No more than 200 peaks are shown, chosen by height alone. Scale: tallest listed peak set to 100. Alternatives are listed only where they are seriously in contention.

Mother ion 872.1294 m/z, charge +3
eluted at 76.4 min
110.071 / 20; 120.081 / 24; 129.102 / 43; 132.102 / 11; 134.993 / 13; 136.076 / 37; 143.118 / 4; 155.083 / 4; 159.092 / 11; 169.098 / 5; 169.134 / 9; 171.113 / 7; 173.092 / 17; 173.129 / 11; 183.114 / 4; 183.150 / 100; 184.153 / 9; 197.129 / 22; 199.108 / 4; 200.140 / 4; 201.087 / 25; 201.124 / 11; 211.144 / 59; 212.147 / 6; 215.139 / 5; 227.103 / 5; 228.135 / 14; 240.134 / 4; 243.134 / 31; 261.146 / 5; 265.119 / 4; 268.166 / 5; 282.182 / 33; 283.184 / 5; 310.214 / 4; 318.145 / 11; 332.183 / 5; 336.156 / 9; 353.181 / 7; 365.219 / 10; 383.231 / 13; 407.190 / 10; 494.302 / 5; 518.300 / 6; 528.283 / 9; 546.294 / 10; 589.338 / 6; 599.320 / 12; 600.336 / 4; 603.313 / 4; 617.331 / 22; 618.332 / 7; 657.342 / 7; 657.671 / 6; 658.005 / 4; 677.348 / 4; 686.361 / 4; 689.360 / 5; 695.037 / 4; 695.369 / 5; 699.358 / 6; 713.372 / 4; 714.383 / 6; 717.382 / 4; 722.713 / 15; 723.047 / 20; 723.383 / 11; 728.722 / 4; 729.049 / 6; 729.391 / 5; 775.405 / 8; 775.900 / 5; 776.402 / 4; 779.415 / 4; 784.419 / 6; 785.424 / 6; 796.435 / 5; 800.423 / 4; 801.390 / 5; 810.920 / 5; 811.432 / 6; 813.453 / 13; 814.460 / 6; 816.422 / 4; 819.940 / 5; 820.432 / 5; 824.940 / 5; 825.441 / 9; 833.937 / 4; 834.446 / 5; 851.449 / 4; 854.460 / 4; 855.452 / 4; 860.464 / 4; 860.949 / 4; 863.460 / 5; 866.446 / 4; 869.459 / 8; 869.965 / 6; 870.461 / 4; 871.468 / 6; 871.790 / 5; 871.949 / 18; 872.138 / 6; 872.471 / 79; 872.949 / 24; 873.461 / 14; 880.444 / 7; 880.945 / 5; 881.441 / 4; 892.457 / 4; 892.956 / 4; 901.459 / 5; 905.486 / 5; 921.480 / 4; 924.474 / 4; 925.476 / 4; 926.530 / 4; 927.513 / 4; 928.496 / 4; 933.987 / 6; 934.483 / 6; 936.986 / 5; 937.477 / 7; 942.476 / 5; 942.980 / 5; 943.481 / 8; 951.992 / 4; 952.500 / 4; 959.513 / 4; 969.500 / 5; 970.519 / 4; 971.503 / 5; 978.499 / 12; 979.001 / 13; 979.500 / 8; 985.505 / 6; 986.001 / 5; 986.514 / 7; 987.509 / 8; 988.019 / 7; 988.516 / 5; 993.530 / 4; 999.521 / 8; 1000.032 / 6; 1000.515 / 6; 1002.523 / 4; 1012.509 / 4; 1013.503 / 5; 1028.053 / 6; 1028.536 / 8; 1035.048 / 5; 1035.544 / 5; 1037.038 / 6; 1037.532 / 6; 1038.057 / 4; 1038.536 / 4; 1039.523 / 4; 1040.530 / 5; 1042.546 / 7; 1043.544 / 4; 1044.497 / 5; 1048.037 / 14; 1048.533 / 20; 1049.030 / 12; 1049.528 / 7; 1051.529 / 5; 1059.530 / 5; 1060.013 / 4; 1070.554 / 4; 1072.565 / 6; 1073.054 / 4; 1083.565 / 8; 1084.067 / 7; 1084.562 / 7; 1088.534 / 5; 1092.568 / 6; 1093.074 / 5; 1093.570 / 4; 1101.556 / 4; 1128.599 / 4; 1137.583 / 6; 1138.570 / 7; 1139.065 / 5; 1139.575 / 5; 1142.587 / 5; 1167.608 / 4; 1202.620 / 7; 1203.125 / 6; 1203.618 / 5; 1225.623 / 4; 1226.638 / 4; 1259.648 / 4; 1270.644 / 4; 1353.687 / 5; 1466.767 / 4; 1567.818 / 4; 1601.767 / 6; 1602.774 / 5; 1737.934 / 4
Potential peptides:
- PLATYAPVISAEKAYHEQLTVAEI, probability 99%
Chemical formula: C120H188N28O37
Precursor mass error: -1.0 ppm
Bonds covered: 14 of 23
From protein: Tubulin alpha-1C chain (TUBA1C, Q9BQE3)
Explained peaks:
183.150,a2
211.144,b2
136.076,imm. Y
282.182,b3
243.134,y2-H2O
201.087,internal-AE
617.331,b6
197.129,internal-PV
110.071,imm. H
173.092,internal-AT
383.231,b4
813.453,b8
599.320,b6-H2O
318.145,internal-ATY-H2O
173.129,internal-IS-CO
201.124,internal-IS
132.102,y1
407.190,internal-ATYA
365.219,b4-H2O
546.294,b5
184.153,a2 13C
336.156,internal-ATY
169.134,internal-PV-CO
528.283,b5-H2O
1083.565,b20-H2O²⁺
1084.562,b20-H2O²⁺ 13C2
171.113,internal-VA
618.332,b6 13C
1084.067,b20-H2O²⁺ 13C
518.300,a5
872.138,precursor³⁺
212.147,b2 13C
985.505,b18²⁺
1092.568,b20²⁺
714.383,b7
814.460,b8 13C
589.338,a6
1035.544,y19²⁺ 13C
283.184,b3 13C
215.139,internal-LT
169.098,internal-AP
261.146,y2
268.166,internal-APV
332.183,y3
1035.048,y19²⁺
1093.074,b20²⁺ 13C
986.001,b18²⁺ 13C
892.956,y16-H2O²⁺ 13C
155.083,internal-AT-H2O
1093.570,b20²⁺ 13C2
310.214,internal-PVI
926.530,b9
265.119,internal-TY
200.140,internal-KA
183.114,internal-IS-H2O
921.480,b17²⁺
892.457,y16-H2O²⁺
143.118,internal-VA-CO
779.415,b15-H2O²⁺

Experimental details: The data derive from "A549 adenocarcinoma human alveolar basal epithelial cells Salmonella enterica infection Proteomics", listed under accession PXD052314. Species listed for the study: Escherichia coli and Homo sapiens. Sample conditions: strain: A549; material: cells. A protease was not used on the sample before the peptides were measured. MS/MS on Orbitrap Exploris 480, fragmentation by HCD.